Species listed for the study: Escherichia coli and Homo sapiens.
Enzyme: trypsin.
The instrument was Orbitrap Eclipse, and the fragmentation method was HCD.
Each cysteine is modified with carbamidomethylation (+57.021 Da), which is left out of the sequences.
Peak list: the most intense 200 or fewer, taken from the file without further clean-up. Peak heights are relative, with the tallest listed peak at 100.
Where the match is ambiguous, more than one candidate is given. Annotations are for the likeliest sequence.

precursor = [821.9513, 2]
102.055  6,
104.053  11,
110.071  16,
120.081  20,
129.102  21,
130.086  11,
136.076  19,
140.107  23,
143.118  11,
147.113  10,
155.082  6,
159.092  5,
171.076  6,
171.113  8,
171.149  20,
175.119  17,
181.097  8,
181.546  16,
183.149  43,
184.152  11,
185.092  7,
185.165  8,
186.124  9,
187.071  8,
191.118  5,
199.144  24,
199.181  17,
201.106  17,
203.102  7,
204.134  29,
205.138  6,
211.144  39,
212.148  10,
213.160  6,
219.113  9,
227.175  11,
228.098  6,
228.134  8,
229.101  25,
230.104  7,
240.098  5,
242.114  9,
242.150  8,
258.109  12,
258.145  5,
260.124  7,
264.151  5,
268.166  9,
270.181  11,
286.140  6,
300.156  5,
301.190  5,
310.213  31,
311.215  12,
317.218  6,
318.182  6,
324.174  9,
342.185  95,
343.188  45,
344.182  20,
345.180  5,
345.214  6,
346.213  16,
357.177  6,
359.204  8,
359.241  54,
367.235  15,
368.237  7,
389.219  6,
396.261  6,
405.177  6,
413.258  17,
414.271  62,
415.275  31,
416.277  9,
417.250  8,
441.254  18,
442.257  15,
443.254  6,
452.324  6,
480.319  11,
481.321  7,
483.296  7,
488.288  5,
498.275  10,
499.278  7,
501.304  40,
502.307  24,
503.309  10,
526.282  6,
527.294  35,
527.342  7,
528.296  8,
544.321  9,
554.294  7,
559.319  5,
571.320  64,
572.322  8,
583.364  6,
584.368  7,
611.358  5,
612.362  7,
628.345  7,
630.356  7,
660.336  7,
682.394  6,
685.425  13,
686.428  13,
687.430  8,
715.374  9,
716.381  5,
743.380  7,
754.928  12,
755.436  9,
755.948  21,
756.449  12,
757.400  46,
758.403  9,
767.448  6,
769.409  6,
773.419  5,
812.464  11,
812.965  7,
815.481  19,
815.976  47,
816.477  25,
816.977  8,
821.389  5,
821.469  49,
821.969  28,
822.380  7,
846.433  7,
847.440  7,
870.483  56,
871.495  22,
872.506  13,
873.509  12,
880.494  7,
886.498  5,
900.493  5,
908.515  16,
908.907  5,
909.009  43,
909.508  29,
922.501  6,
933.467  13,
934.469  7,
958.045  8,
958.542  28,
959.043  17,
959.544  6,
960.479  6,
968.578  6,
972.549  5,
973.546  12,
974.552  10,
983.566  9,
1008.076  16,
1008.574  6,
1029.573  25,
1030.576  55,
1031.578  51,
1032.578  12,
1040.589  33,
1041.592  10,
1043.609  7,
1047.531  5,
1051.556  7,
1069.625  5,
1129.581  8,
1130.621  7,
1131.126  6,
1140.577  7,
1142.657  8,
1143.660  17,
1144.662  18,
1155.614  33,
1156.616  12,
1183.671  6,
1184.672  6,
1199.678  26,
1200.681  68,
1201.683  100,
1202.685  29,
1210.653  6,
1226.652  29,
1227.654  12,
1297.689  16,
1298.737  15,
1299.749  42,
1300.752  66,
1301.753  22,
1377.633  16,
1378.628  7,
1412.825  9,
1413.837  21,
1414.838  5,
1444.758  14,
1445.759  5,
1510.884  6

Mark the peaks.
- 175.12: y1 +R
- 359.24: y2 +K(+56.03)
- 571.32: y4 +PD
- 757.40: y5 +W
- 870.48: y6 +L
- 983.57: y7 +I
- 1040.59: y8 +G
- 1155.61: y9 +D
- 1226.65: y10 +A
- 1297.69: y11 +A
- 1444.76: y12 +F
- 199.14: b2 +VV
- 346.21: b3 +F
- 417.25: b4 +A
- 488.29: b5 +A
- 660.34: b7 +DG
- 773.42: b8 +I
- 886.50: b9 +L
- 554.29: y4-NH3
- 171.15: a2
- 258.11: internal-AAD
- 286.14: internal-DGI
- 318.18: internal-VFA
- 357.18: internal-ADGI
- 389.22: internal-VFAA
- 405.18: internal-FAAD
- 120.08: immonium F
- 159.09: immonium W
- 572.32: y4+i
- 758.40: y5+i
- 1041.59: y8+i
- 1156.62: y9+i
- 1227.65: y10+i
- 1445.76: y12+i

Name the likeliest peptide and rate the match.
VVFAADGILWPDK(+56.03)R (highly likely)

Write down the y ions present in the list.
y1, y2, y4, y5, y6, y7, y8, y9, y10, y11 and y12.

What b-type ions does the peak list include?
b2, b3, b4, b5, b7, b8 and b9.

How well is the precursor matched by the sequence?
The expected m/z is 821.9512, making the error +0.1 ppm.